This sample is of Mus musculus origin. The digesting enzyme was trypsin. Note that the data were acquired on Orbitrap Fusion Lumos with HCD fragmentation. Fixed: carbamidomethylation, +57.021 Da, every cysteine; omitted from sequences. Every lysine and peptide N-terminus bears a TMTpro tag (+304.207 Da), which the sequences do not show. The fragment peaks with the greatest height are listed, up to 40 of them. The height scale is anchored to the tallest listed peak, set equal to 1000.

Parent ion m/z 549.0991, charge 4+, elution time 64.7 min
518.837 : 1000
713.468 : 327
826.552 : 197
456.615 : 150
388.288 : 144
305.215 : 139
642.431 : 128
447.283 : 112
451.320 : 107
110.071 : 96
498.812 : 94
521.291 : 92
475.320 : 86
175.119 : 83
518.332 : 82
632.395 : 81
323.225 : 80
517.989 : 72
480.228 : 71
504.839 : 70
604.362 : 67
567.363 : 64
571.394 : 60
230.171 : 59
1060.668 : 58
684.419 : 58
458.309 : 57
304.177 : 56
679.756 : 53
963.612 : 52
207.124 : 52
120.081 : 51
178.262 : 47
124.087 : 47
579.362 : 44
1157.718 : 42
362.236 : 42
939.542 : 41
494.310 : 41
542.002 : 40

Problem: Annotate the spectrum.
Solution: y1 +R 175.119, y4 +VLA 458.309, y5 +L 571.394, y6 +A 642.431, y7 +A 713.468, y8 +L 826.552, y9 +H 963.612, y10 +P 1060.668, y11 +P 1157.718, y11^2 579.362, b1 +G 362.236, b2 +L 475.320, b3 +E 604.362, b4^2 +K 518.837, b5^2 +P 567.363, b7^2 +PH 684.419, b7^3 456.615, b8^3 +L 494.310, b9^3 +A 517.989, imm(H) 110.071, intact tag 305.215

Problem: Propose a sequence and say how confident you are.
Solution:
#1 GLEKPPHLAALVLAR: very high

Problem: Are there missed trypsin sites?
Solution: Missed cleavages: none.

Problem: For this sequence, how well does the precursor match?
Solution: The error is +0.8 ppm, given a calculated m/z of 549.0986.